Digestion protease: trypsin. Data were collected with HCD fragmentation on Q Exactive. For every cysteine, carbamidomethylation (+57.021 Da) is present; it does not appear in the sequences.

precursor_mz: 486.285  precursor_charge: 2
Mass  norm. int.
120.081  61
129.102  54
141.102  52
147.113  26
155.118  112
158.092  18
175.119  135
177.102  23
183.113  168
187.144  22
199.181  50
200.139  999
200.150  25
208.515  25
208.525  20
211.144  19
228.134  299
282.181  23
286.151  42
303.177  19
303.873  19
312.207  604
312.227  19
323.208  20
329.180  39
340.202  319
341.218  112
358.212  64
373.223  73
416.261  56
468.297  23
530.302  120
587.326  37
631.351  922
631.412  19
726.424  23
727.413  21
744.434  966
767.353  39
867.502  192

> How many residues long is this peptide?
Residues: 8.

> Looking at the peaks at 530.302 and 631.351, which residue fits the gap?
Observed difference: 101.049. Matching residue: threonine (T). Residue mass: 101.048.

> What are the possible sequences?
{"NLITNLQR": 0.99}

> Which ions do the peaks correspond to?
{"175.119": "y1", "303.177": "y2", "416.261": "y3", "530.302": "y4", "631.351": "y5", "744.434": "y6", "228.134": "b2", "341.218": "b3", "158.092": "y1-NH3", "286.151": "y2-NH3", "726.424": "y6-H2O", "727.413": "y6-NH3", "323.208": "b3-H2O", "200.139": "a2", "329.180": "int ITN"}

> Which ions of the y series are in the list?
y1, y2, y3, y4, y5 and y6.